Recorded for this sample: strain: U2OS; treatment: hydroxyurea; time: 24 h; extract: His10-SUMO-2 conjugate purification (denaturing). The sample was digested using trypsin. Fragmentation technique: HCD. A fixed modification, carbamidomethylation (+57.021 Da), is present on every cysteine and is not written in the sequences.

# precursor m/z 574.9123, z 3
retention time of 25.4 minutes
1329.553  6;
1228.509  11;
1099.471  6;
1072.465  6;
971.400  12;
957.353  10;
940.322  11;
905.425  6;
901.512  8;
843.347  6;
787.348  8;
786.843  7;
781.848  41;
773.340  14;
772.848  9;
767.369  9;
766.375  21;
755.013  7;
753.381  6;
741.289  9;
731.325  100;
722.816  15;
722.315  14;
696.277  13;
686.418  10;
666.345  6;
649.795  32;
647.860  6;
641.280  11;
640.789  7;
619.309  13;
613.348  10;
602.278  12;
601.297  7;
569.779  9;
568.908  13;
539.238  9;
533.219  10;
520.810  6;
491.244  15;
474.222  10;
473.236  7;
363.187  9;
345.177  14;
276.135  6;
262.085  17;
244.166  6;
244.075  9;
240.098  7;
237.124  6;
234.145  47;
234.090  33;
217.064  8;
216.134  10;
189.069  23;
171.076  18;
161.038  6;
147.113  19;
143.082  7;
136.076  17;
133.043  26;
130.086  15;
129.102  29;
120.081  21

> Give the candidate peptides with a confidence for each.
CTYCRSEFQQESK
Posterior probability: 0.99

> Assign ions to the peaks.
mz,ion
120.081,F immonium
129.102,y1-H2O
130.086,y1-NH3
133.043,a1
136.076,Y immonium
147.113,y1
216.134,y2-H2O
234.090,a2
234.145,y2
237.124,y4-H2O++
244.075,b2-H2O
262.085,b2
276.135,internal FQ
345.177,y3-H2O
363.187,y3
473.236,y4-H2O
474.222,y4-NH3
491.244,y4
568.908,precursor-H2O+++
569.779,y9++
601.297,y5-H2O
602.278,y5-NH3
619.309,y5
640.789,y10-H2O++
641.280,y10-NH3++
649.795,y10++
722.315,y11-H2O++
722.816,y11-NH3++
731.325,y11++
741.289,b5
766.375,y6
772.848,y12-H2O++
773.340,y12-NH3++
781.848,y12++
940.322,b7-NH3
957.353,b7

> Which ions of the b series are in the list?
b2, b5 and b7.

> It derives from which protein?
Protein FAM76B (FAM76B, Q5HYJ3), residues 40 to 52.

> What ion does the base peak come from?
What appears at m/z 731.325 is y11++, namely the last 11 residues (YCRSEFQQESK), charge 2+.

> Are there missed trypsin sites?
1, on the C-terminal side of R5.